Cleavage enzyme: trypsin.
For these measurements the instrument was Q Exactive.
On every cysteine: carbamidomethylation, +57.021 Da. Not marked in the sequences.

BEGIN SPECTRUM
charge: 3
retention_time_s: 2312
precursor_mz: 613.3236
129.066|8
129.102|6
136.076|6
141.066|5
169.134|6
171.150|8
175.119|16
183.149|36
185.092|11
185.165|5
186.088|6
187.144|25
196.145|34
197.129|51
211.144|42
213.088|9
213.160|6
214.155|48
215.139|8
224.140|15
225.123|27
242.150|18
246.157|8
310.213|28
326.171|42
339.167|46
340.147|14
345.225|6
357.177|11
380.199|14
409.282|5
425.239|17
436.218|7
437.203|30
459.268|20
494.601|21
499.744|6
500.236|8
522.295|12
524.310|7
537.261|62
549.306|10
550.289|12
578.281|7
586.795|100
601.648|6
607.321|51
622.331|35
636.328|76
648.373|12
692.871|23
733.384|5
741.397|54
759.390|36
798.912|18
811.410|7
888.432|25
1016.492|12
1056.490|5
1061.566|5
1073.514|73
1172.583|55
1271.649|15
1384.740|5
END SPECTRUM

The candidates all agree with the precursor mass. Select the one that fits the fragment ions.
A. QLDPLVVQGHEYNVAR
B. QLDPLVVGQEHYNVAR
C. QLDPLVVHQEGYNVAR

B
How many b and y ions match? 18 for A, 21 for B and 17 for C.

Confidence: 99%
Identified fragments:
m/z 136.076: imm(Y)
m/z 175.119: y1
m/z 183.149: internal PL-CO
m/z 185.092: internal DP-CO
m/z 185.165: internal LV-CO
m/z 186.088: internal GQ
m/z 211.144: internal PL
m/z 213.088: internal DP
m/z 213.160: internal LV
m/z 214.155: a2
m/z 224.140: b2-H2O
m/z 225.123: b2-NH3
m/z 242.150: b2
m/z 246.157: y2
m/z 310.213: internal PLV
m/z 326.171: internal LDP
m/z 339.167: b3-H2O
m/z 340.147: b3-NH3
m/z 345.225: y3
m/z 357.177: b3
m/z 380.199: y6++
m/z 409.282: internal PLVV
m/z 425.239: internal DPLV
m/z 436.218: b4-H2O
m/z 437.203: b4-NH3
m/z 459.268: y4
m/z 494.601: y13+++
m/z 499.744: y8-H2O++
m/z 500.236: y8-NH3++
m/z 537.261: y9++
m/z 549.306: b5-H2O
m/z 550.289: b5-NH3
m/z 578.281: y10-NH3++
m/z 586.795: y10++
m/z 607.321: precursor-H2O+++
m/z 622.331: y5
m/z 636.328: y11++
m/z 648.373: b6-H2O
m/z 692.871: y12++
m/z 741.397: y13++
m/z 759.390: y6
m/z 798.912: y14++
m/z 888.432: y7
m/z 1016.492: y8
m/z 1056.490: y9-NH3
m/z 1061.566: b10-H2O
m/z 1073.514: y9
m/z 1172.583: y10
m/z 1271.649: y11
m/z 1384.740: y12